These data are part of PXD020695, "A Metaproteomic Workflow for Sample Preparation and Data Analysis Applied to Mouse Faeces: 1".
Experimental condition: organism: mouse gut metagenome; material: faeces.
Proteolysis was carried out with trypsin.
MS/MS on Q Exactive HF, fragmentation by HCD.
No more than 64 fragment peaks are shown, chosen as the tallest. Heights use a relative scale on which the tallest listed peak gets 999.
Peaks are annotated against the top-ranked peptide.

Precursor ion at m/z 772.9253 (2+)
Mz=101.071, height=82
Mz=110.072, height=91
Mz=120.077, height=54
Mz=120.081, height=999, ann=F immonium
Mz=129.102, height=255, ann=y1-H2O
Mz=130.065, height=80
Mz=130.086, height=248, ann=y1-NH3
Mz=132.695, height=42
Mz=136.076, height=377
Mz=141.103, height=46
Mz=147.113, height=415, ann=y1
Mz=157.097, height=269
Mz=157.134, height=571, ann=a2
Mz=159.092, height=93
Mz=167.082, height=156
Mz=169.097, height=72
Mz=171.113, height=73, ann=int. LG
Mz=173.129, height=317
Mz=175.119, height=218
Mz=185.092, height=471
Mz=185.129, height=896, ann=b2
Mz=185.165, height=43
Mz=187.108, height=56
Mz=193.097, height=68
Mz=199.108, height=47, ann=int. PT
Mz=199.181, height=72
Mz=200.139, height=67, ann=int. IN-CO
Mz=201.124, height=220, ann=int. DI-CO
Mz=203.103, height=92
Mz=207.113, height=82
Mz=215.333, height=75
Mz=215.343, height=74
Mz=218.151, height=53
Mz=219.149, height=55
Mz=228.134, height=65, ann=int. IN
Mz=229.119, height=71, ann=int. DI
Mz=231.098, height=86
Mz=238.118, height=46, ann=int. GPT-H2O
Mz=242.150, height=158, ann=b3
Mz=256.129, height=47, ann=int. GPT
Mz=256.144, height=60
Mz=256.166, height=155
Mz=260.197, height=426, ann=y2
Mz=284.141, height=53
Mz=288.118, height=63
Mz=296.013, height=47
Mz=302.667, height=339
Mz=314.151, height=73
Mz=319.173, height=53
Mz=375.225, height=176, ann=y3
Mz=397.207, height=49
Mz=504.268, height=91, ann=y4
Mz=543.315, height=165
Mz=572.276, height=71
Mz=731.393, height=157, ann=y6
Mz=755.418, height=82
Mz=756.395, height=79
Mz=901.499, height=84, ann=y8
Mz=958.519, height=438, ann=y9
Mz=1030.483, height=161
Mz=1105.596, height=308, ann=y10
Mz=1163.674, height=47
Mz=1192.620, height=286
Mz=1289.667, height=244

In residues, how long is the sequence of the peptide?
Its length is 15 residues.

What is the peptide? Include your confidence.
ALGPTFGGINLEDIK
Assignment confidence: 99%

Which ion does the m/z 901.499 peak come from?
The ion y8 accounts for m/z 901.499: the last 8 residues (GINLEDIK), charge 1+.